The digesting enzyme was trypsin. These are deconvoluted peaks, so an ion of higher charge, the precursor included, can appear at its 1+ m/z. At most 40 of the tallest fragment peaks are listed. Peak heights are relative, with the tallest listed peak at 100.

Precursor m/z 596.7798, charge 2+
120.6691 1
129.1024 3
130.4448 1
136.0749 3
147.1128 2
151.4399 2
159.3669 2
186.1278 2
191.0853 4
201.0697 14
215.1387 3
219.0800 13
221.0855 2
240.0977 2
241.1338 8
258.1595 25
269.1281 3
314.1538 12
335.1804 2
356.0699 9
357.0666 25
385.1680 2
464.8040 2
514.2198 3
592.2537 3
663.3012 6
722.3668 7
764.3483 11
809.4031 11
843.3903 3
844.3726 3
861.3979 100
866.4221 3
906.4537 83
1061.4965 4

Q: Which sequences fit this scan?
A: MSLPTAEDSNK (very high, 99%)

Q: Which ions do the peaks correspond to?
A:
| m/z | ion |
|---|---|
| 129.1024 | y1-H2O |
| 147.1128 | y1 |
| 191.0853 | a2 |
| 201.0697 | b2-H2O |
| 219.0800 | b2 |
| 314.1538 | b3-H2O |
| 592.2537 | y5 |
| 663.3012 | y6 |
| 764.3483 | y7 |
| 843.3903 | y8-H2O |
| 844.3726 | y8-NH3 |
| 861.3979 | y8 |
| 1061.4965 | y10 |

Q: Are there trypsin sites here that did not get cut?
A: Missed sites: 0.